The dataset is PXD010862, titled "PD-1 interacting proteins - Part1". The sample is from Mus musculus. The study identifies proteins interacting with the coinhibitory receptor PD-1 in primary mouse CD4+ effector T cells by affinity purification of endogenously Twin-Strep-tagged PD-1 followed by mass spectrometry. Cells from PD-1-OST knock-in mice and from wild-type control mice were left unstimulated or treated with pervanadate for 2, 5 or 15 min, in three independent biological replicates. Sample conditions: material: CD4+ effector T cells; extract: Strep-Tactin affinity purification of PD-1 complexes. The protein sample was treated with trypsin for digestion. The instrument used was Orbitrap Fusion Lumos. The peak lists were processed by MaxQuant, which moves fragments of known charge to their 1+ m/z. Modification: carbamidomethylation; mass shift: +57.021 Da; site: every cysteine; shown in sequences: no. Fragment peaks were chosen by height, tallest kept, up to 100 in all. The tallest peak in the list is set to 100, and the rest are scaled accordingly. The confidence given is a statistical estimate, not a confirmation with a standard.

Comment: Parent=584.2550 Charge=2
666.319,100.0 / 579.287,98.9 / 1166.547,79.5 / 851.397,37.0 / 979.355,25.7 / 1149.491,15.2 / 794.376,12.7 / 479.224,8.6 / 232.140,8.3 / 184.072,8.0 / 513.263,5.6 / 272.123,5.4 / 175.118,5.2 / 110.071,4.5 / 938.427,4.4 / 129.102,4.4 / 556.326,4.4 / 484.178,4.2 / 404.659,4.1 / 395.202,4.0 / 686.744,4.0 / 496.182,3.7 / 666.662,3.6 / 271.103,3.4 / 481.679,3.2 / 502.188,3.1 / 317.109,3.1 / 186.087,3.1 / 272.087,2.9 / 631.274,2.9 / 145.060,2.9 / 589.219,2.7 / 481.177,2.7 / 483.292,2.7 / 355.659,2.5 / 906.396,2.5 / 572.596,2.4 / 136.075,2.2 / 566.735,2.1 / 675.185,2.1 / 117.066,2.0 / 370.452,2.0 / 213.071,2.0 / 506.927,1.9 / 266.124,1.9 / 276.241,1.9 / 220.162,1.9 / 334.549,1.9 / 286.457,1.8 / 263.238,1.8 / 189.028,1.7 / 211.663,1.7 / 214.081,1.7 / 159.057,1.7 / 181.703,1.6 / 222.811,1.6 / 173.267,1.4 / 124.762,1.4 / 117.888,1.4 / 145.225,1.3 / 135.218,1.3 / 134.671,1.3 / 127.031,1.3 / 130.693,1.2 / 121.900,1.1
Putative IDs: {"GSGS(fo)GQSPSYGR": "fair, 80%"}
Matched peaks: 175.118 = y1+; 232.140 = y2+; 395.202 = y3+; 579.287 = y5+; 666.319 = y6+; 794.376 = y7+; 851.397 = y8+; 145.060 = b2+; 317.109 = b4+; 502.188 = b6+; 589.219 = b7+; 184.072 = b3-H2O+; 484.178 = b6-H2O+; 117.066 = a2+; 186.087 = internal GQ; 272.123 = internal SPS; 136.075 = Y immonium